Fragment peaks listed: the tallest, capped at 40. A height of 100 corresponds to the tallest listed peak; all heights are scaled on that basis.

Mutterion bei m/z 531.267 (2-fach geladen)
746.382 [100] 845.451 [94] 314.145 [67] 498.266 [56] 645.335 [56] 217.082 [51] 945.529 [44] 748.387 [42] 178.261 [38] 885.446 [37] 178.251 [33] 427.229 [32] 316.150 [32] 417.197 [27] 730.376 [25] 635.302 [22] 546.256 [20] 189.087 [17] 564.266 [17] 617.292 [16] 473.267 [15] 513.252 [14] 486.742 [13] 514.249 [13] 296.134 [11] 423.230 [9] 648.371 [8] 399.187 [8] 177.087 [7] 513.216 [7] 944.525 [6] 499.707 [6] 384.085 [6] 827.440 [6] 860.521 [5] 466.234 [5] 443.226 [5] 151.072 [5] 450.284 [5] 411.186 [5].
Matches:
* SEVTFALHSA, probability 0.99
Chemical formula: C47H72N12O16 | Theoretical neutral mass: 1060.5189 Da | Bond coverage: 8 of 9 | Protein: Angio-associated migratory cell protein (AAMP, Q13685) | Protein positions: 83-92 | Neutral mass: 1060.519 Da
Peak annotations:
mz,ion
746.382,y7
845.451,y8
314.145,y3
498.266,y5
645.335,y6
217.082,b2
748.387,b7
885.446,b8
427.229,y4
316.150,b3
417.197,b4
730.376,b7-H2O
635.302,b6
546.256,b5-H2O
189.087,a2
564.266,b5
617.292,b6-H2O
486.742,b9²⁺
296.134,y3-H2O
423.230,y8²⁺
399.187,b4-H2O
177.087,y2
827.440,y8-H2O
443.226,b8²⁺

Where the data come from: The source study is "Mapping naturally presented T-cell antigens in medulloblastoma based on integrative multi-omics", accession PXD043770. Sample source (organism): Homo sapiens. Conditions of this sample: material: brain tumor tissue; clinical group: medulloblastoma; extract: HLA class I immunoprecipitation (W6/32). The peptides under study were measured in the absence of a protease digestion step. Precursors were fragmented using CID; instrument: Orbitrap Fusion Lumos.